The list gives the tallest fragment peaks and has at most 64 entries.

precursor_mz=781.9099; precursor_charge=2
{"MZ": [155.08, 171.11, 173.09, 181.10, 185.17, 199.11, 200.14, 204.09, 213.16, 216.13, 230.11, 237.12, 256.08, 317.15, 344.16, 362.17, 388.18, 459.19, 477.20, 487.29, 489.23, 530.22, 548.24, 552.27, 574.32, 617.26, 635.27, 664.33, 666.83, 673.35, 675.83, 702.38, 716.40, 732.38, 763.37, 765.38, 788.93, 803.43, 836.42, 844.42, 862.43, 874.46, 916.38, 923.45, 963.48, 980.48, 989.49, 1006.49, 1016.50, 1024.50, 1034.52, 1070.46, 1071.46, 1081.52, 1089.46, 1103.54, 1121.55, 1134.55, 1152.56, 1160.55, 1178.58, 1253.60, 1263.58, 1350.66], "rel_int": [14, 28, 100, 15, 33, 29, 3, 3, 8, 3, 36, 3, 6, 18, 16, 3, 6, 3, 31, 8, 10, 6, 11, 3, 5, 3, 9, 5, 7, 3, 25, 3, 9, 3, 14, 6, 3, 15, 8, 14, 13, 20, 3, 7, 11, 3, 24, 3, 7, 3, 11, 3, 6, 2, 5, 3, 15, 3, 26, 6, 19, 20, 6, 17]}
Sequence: VLPTYDASKVTASGPG
Chance of being right: 99%
Mods: none; Precursor mass error: +4.1 ppm; Share of listed intensity explained: 71%; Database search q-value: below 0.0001; Protein match: Filamin-B (Flnb, Q80X90); Location: 1511-1526; Taxon: Mus musculus; Observed mass: 1561.805 Da; Order not fixed by the main ion series: K9-V10, P15-G16
Annotated peaks: {"y2": 173.09, "y3": 230.11, "a2": 185.17, "int. PTYD": 477.20, "int. PT": 199.11, "int. PT-CO": 171.11, "y12": 1152.56, "y14^2": 675.83, "y11": 989.49, "y10": 874.46, "y13": 1253.60, "y4": 317.15, "y14": 1350.66, "int. PTY-H2O": 344.16, "y9": 803.43, "int. PT-H2O": 181.10, "y2-H2O": 155.08, "int. PTYDA": 548.24, "y6": 489.23, "y8": 716.40, "int. PTYDAS": 635.27, "b2": 213.16, "y14-H2O^2": 666.83, "y5": 388.18, "b5": 574.32, "int. PTY": 362.17, "y15^2": 732.38, "y12-H2O": 1134.55, "int. SK": 216.13}

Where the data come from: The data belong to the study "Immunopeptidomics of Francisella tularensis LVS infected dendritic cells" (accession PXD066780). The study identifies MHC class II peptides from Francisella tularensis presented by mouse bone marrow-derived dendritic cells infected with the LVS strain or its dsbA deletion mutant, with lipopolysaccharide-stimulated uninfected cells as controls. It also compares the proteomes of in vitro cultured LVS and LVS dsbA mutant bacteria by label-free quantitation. Was there a digestion step? No, the peptides were measured without protease treatment. The experiment used Q Exactive as its mass spectrometer.